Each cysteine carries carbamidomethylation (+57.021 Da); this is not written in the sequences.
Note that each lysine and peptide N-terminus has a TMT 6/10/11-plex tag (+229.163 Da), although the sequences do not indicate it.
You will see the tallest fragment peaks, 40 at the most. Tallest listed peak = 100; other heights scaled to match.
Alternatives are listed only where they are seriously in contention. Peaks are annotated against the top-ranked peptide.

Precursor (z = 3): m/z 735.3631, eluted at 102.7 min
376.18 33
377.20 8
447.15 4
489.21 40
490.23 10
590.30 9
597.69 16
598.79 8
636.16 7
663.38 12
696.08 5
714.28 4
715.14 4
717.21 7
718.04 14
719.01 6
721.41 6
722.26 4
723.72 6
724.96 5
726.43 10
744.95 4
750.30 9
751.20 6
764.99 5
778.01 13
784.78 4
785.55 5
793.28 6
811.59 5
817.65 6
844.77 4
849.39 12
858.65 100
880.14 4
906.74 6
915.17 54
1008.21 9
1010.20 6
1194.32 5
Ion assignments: y1+ 376.18, y2+ 489.21, y3+ 636.16, y4+ 750.30, y6+ 1010.20, y10++ 778.01, b6+ 1008.21, b7+ 1194.32, b7++ 597.69, b10++ 784.78, b12++ 915.17, y7-NH3++ or y7-H2O++ 590.30, b8++ or y8-H2O++ 663.38, b11-H2O++ or y11-H2O++ 849.39, y11++ or b11++ 858.65, y1+ isotope 377.20, y2+ isotope 490.23
Putative peptide: CVCDPFWMENFIK
Reliability: 99%
Other contenders: none
PTMs: only the fixed ones
Formula: C95[13C]8H152N20[15N]2O25S3
Error: +0.2 ppm
Explained intensity: 72%
Bonds covered: 7 of 12
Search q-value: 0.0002
Precursor neutral mass: 2203.067 Da
Order taken from the database: C1-C3, D4-F6, M8-E9

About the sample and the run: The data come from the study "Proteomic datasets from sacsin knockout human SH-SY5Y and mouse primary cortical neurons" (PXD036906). Source species: Mus musculus. The protein sample was treated with trypsin for digestion. Fragmented using CID. Fragment tolerance: 0.5 m/z.